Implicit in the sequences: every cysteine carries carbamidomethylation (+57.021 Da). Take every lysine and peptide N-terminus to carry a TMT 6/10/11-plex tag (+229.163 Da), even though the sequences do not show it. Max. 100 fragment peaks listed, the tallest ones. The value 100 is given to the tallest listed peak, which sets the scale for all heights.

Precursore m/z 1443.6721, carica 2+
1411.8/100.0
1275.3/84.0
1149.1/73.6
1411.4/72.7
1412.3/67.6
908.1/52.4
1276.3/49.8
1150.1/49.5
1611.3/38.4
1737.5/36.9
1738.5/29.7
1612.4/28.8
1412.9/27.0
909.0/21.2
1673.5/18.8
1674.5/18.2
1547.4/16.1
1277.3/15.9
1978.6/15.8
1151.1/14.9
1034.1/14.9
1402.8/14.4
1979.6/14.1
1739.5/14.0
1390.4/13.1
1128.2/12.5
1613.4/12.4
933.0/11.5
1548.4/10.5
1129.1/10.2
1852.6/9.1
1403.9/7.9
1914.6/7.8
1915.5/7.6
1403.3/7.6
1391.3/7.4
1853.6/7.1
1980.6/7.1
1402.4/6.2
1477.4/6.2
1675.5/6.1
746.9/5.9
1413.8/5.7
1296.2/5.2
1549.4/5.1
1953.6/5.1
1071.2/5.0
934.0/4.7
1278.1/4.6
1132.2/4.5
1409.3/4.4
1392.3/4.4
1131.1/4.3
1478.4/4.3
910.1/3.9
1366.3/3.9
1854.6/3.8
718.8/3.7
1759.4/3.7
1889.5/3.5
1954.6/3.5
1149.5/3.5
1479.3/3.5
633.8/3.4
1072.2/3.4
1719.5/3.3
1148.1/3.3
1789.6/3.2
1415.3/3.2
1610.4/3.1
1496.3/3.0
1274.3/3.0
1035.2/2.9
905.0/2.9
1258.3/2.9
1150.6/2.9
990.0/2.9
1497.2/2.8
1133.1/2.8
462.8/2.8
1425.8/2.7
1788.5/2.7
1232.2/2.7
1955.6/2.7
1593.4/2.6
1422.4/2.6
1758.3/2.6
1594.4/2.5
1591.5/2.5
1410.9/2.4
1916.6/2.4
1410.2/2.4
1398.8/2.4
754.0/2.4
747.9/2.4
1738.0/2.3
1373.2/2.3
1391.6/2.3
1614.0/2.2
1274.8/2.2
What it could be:
1. N[Deamidated]ECLWTDM[Oxidation]LSN[Deamidated]FGYPGYQSK | 95%
Mods: deamidation on N1, oxidation on M8 and deamidation on N11 | Elemental formula: C123[13C]8H190N26[15N]2O41S2 | Calculated monoisotopic mass: 2885.3294 Da | Backbone bonds with an ion: 14 of 19 | Source protein: Metalloproteinase inhibitor 3 (TIMP3, P35625) | Location: 161-180 | Organism: Homo sapiens | Residues the ladder does not order: N1-C3, P15-G16, Y17-Q18, S19-K20
Labelled peaks: 462.8 y2 +SK, 754.0 y4 +YQ, 908.1 y6 +PG, 1071.2 y7 +Y, 1128.2 y8 +G, 1275.3 y9 +F, 1390.4 y10 +N[Deamidated], 1477.4 y11 +S, 1737.5 y13 +M[Oxidation]L, 1852.6 y14 +D, 1953.6 y15 +T, 633.8 b3 +N[Deamidated]EC, 746.9 b4 +L, 933.0 b5 +W, 1034.1 b6 +T, 1149.1 b7 +D, 1296.2 b8 +M[Oxidation], 1409.3 b9 +L, 1496.3 b10 +S, 1611.3 b11 +N[Deamidated], 1758.3 b12 +F, 1978.6 b14 +GY, 1258.3 y9-NH3, 1719.5 y13-H2O, 1131.1 b7-H2O, 1132.2 b7-NH3, 1593.4 b11-H2O, 905.0 a5, 747.9 b4 M+1, 909.0 y6 M+1, 934.0 b5 M+1, 1035.2 b6 M+1, 1072.2 y7 M+1, 1129.1 y8 M+1, 1133.1 b7-NH3 M+1, 1276.3 y9 M+1, 1410.2 b9 M+1, 1497.2 b10 M+1, 1612.4 b11 M+1, 1853.6 y14 M+1, 1954.6 y15 M+1, 1979.6 b14 M+1

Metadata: The material is from Homo sapiens. Conditions of this sample: material: lens capsule; fraction: 23% acetonitrile elution step. Proteins were digested with trypsin. The instrument was Orbitrap Fusion, and the fragmentation method was CID. Fragment m/z values are accurate only to about 0.5.